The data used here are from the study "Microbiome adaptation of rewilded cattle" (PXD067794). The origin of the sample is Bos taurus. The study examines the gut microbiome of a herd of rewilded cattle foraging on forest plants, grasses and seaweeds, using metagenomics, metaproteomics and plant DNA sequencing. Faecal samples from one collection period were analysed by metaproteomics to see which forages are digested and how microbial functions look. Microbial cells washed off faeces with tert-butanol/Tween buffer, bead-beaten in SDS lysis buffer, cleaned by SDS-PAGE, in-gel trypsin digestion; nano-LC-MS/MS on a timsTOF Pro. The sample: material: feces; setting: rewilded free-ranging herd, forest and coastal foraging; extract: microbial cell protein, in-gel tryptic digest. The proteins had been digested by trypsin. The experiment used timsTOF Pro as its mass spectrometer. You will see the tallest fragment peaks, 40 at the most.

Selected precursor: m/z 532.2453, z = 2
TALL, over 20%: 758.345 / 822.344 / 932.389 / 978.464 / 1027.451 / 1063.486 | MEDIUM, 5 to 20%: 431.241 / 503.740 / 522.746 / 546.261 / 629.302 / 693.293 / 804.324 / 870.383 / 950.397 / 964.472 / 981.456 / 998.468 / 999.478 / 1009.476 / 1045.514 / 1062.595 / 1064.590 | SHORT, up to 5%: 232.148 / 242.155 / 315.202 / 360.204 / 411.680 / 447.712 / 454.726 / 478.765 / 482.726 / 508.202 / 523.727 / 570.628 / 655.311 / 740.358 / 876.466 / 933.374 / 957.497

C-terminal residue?
Arginine, R.

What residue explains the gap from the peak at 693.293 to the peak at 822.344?
The residue mass of glutamate (E) is 129.043, which matches the gap of 129.051.

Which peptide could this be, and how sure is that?
1. LQEM[Oxidation]DAQGR, confident

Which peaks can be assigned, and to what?
  360.204 y3
  411.680 y7^2+
  431.241 y4
  523.727 precursor-NH3^2+
  546.261 y5
  629.302 y6-CH4SO
  693.293 y6
  758.345 y7-CH4SO
  804.324 y7-H2O
  822.344 y7
  932.389 y8-H2O
  933.374 y8-NH3
  950.397 y8
  1063.486 precursor

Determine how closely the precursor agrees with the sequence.
The deviation from the calculated m/z of 532.2455 is -0.3 ppm.

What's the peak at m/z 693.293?
m/z 693.293 is identified as y6, representing the last 6 residues (MDAQGR), charge 1+.

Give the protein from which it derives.
Epidermal growth factor receptor kinase substrate 8-like protein 3 (EPS8L3, F1N4S3), residues 54 to 62.

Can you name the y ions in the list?
y3, y4, y5, y6, y7 and y8.